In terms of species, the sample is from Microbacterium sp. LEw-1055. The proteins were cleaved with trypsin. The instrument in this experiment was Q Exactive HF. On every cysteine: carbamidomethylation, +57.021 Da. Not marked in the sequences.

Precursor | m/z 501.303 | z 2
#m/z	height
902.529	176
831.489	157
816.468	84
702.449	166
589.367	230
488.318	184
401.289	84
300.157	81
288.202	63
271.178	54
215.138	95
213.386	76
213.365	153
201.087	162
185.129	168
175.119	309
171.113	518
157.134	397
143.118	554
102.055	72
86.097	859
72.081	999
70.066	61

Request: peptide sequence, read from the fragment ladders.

The precursor at m/z 501.303 with charge 2+ has a neutral mass of 1000.591 Da.

The y ladder begins at 19.018 (water plus a proton) and is read from the C-terminus:
y1 175.119: +156.101 = R
y2 288.202: +113.083 = L/I
y3 401.289: +113.087 = L/I
y4 488.318: +87.029 = S
y5 589.367: +101.049 = T
y6 702.449: +113.082 = L/I
y7 831.489: +129.040 = E
y8 902.529: +71.040 = A
Delta mass, final y ion to intact peptide (MH+): 99.07 = V

b ladder as read from the N-terminus, with a proton (1.007) as the base:
b2 171.113: +170.106 = a gap (could be A + V, or G + L/I, in either order)
b3 300.157: +129.044 = E

Matched to VAELTSLLR, 1000.592 Da calc. Note that the steps do not separate L from I.

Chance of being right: 0.99
Peak assignments: 72.081: Imm-V, 86.097: Imm-L/I, 102.055: Imm-E, 143.118: a2, 171.113: b2, 175.119: y1, 201.087: AE internal, 215.138: LT internal, 271.178: y2-17, 288.202: y2, 300.157: b3, 401.289: y3, 488.318: y4, 589.367: y5, 702.449: y6, 831.489: y7, 902.529: y8